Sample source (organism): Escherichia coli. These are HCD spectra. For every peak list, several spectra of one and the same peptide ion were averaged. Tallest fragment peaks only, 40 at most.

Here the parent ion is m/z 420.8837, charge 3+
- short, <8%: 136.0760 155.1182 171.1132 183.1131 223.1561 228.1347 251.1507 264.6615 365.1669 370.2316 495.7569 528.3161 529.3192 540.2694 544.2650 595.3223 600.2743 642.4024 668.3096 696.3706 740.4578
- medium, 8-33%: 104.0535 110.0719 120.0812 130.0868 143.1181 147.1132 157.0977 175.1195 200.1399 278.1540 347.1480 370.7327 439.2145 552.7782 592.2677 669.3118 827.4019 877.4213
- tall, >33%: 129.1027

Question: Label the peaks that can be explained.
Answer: 147.11 y1 +K, 278.15 y2 +M, 877.42 y7, 439.21 y7^2+, 495.76 y8^2+ +I, 552.78 y9^2+ +N, 157.10 b2 +GV, 130.09 y1-17, 544.27 y9-17^2+, 129.10 a2, 200.14 int. NI-28, 228.13 int. NI, 104.05 imm. M

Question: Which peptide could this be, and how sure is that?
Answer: GVNIADRQEMK [near certain]